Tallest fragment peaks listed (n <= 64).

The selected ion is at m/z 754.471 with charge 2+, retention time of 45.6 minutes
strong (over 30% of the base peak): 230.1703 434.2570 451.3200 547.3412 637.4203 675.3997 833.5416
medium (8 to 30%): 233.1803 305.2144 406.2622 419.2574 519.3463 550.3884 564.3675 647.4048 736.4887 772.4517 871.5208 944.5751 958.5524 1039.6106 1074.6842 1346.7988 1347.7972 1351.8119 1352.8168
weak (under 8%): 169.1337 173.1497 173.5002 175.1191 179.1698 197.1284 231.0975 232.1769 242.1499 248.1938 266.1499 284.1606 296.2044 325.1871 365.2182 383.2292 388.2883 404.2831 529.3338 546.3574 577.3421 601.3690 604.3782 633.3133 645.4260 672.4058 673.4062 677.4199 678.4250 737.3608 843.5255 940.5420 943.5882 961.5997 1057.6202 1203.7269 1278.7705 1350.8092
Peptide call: [+304.2071]-EIQPVSVK[+304.2071] (confidence 99%)
Chemical formula: C56[13C]14H120N12[15N]4O19
Calculated mass: 1506.9267 Da
Bonds covered: 7 of 7
Labelled peaks: {"int(PV-28)": 169.13, "int(PV)": 197.13, "int(IQ)": 242.15, "int(PVS-18)": 266.15, "int(PVS)": 284.16, "intact tag": 305.21, "int(QPV)": 325.19, "int(PVSV)": 383.23, "a(1)": 406.26, "b(1)": 434.26, "y(1)": 451.32, "a(2)": 519.35, "b(2)-18": 529.33, "b(2)": 547.34, "y(2)": 550.39, "y(3)": 637.42, "a(3)": 647.40, "b(3)": 675.40, "y(4)": 736.49, "b(4)": 772.45, "y(5)": 833.54, "a(5)": 843.53, "b(5)": 871.52, "b(6)-18": 940.54, "y(6)-18": 943.59, "y(6)-17": 944.58, "b(6)": 958.55, "y(6)": 961.60, "b(7)-18": 1039.61, "b(7)": 1057.62, "y(7)": 1074.68}

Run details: Taxon: Rattus norvegicus. Sample details: material: whole brain. Peptides were generated by digestion with trypsin. How were the spectra acquired? On Orbitrap Fusion, using HCD.